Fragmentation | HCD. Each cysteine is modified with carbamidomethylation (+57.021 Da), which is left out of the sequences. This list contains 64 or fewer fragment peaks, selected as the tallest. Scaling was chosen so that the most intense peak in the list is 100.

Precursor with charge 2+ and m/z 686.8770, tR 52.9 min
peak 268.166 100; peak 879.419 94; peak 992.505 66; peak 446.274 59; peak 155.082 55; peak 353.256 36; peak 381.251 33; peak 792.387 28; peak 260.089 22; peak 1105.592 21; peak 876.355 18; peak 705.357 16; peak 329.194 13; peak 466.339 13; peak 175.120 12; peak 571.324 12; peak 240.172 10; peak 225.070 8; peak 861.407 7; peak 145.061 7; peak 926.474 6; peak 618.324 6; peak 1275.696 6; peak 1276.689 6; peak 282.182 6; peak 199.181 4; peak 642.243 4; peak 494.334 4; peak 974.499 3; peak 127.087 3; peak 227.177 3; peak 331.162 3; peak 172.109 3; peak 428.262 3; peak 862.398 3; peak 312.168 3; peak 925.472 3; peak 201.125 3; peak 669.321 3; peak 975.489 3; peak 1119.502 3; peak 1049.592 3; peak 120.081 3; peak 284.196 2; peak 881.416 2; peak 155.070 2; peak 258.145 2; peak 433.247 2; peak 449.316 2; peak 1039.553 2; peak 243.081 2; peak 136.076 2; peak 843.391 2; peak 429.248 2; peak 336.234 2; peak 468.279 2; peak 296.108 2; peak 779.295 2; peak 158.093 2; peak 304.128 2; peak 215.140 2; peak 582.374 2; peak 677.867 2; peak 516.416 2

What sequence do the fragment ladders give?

Precursor m/z = 686.8770, charge = 2+, neutral mass = 1371.739 Da.

y ladder (C-terminus first), start = water + proton (19.018):
y1 175.120: +156.102 = R
y(n) 446.274: +271.154 = residues not identified by this step
y(n) 618.324: +172.050 = tentatively D + G, order unknown
y(n) 705.357: +87.033 = S
y(n) 792.387: +87.030 = S
y(n) 879.419: +87.032 = S
y(n) 992.505: +113.086 = L/I
y(n) 1105.592: +113.087 = L/I
y(n) 1275.696: +170.104 = tentatively A + V, or G + L/I, order unknown
MH+ exceeds the last y ion by 97.05, corresponding to P

Beginning at a proton (1.007), read the b ions from the N-terminus:
b2 155.082: +154.075 = tentatively G + P, order unknown
b3 268.166: +113.084 = L/I
b4 381.251: +113.085 = L/I
b5 494.334: +113.083 = L/I

The complement of y 1275.696 lies 57.02 from b 155.082: G

The steps fix PGLLLSSS<gap 172.050><gap 271.154>R, where a mass stands for residues that they leave open. L is written for L/I.

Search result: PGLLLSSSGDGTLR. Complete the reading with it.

GD weighs 172.048, for the gap of 172.050.
GTL weighs 271.153, for the gap of 271.154.
Its calculated mass is 1371.736 Da, and the precursor gives 1371.739.

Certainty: firm
Assignments:
* 268.166 = b3
* 879.419 = y9
* 992.505 = y10
* 446.274 = y4
* 155.082 = b2
* 353.256 = a4
* 381.251 = b4
* 792.387 = y8
* 260.089 = int(SGD)
* 1105.592 = y11
* 705.357 = y7
* 466.339 = a5
* 175.120 = y1
* 240.172 = a3
* 861.407 = y9-H2O
* 145.061 = int(SG)
* 618.324 = y6
* 1275.696 = y13
* 1276.689 = y13 isotope
* 199.181 = int(LL-CO)
* 494.334 = b5
* 974.499 = y10-H2O
* 127.087 = a2
* 227.177 = int(LL)
* 428.262 = y4-H2O
* 862.398 = y9-NH3
* 201.125 = int(LS)
* 284.196 = int(GLL)
* 429.248 = y4-NH3
* 158.093 = y1-NH3
* 215.140 = int(TL)
* 677.867 = precursor-H2O^2